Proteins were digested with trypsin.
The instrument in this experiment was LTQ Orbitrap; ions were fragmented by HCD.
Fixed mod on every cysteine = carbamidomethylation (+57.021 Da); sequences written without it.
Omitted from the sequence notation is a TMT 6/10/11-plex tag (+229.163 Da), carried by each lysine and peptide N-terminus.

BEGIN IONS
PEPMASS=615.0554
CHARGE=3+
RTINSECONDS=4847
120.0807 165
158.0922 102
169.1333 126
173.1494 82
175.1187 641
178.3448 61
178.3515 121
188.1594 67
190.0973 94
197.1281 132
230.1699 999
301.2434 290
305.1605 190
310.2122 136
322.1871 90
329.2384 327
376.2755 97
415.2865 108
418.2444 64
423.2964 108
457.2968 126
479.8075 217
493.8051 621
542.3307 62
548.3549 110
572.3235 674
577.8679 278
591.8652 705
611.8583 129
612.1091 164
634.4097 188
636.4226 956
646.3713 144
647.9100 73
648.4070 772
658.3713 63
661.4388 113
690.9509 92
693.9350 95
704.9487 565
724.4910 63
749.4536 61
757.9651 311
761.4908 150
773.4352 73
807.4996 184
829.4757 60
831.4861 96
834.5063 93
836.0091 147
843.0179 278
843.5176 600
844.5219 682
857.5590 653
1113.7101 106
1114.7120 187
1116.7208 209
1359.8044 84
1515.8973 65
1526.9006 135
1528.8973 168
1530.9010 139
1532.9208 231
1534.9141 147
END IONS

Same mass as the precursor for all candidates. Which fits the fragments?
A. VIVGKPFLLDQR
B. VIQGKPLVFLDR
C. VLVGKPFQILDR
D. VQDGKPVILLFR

Final answer: D, VQDGKPVILLFR. Matched b and y ions by option: 3 for A, 3 for B, 3 for C and 17 for D.

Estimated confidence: 99%
Interpreted peaks: 230.1699 is cleaved tag, 636.4226 is y9^2, 648.4070 is b8^2, 591.8652 is b7^2, 572.3235 is b3, 857.5590 is y7, 175.1187 is y1, 493.8051 is b5^2, 704.9487 is b9^2, 329.2384 is b1, 757.9651 is y11^2, 301.2434 is a1, 305.1605 is y2-NH3, 120.0807 is immonium F, 761.4908 is b10^2, 310.2122 is int(PVI), 197.1281 is int(PV), 457.2968 is b2, 169.1333 is int(PV-CO), 661.4388 is y5, 548.3549 is y4, 423.2964 is int(PVIL), 415.2865 is int(GK), 158.0922 is y1-NH3, 693.9350 is y10^2, 322.1871 is y2, 418.2444 is y3-NH3, 658.3713 is int(QDGK), 542.3307 is b6^2, 749.4536 is y11-NH3^2